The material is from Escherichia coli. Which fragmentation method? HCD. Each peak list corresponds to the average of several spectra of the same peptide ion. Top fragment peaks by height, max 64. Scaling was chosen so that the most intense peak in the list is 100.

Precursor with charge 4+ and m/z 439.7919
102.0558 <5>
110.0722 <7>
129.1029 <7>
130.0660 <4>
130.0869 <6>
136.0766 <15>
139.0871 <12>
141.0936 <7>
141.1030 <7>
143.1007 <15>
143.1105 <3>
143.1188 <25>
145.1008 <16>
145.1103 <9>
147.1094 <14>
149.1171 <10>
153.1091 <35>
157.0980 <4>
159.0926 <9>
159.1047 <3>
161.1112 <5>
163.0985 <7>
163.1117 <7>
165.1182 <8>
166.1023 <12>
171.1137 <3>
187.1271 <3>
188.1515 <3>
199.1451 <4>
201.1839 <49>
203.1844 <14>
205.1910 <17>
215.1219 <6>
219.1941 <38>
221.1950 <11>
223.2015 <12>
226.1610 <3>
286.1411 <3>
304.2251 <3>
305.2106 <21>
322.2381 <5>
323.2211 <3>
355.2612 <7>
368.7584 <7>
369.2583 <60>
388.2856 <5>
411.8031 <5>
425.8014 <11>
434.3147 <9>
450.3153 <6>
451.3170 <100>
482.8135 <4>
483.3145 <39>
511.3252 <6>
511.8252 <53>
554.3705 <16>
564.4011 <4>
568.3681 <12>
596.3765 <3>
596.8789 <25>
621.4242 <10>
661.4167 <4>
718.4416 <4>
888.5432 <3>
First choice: (itraq8)-K(itraq8)IDGLGIK(itraq8), 0.99
Calculated mass: 1755.1386 Da
Source protein: Peptidase B (pepB, P37095)
Residues: 50-57
Order taken from the database: none
Fragment ions: 226.1610 = y1^2, 286.1411 = internal IDG, 305.2106 = tag ion, 369.2583 = b1^2, 425.8014 = b2^2, 451.3170 = y1, 483.3145 = b3^2, 511.8252 = b4^2, 564.4011 = y2, 568.3681 = b5^2, 596.8789 = b6^2, 621.4242 = y3, 888.5432 = y6-18